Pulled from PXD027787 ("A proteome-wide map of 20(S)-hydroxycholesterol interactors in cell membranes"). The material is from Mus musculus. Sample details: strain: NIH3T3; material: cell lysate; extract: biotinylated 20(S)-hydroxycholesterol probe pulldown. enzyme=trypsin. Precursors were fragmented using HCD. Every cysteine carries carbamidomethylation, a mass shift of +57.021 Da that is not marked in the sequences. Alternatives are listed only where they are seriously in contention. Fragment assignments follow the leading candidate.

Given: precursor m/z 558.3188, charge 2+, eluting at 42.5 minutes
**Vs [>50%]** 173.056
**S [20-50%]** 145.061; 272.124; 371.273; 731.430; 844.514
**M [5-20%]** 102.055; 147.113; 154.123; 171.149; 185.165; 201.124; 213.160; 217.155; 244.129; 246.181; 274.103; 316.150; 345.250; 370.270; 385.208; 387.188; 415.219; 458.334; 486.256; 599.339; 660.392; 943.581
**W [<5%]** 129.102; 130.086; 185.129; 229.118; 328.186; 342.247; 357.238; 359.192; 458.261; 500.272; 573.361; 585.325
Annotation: 102.055 [E immonium], 129.102 [y1-H2O], 130.086 [y1-NH3], 145.061 [a1], 147.113 [y1], 173.056 [b1], 185.129 [internal-LA], 185.165 [internal-VL-CO], 201.124 [internal-DL-CO], 213.160 [internal-VL], 229.118 [internal-DL], 244.129 [a2], 246.181 [y2], 272.124 [b2], 274.103 [internal-ASD], 316.150 [internal-SDL], 328.186 [internal-DLV], 345.250 [y3], 385.208 [b3], 387.188 [internal-LASD], 415.219 [internal-SDLV], 458.334 [y4], 573.361 [y5], 660.392 [y6], 731.430 [y7], 844.514 [y8], 943.581 [y9]
Best match: (+43.01)-EVLASDLVVK
Posterior probability: 90%
PTMs: carbamylation on the N-terminus
Monoisotopic mass: 1114.6234 Da
Cleavages seen: 9 of 9
Precursor neutral mass: 1114.623 Da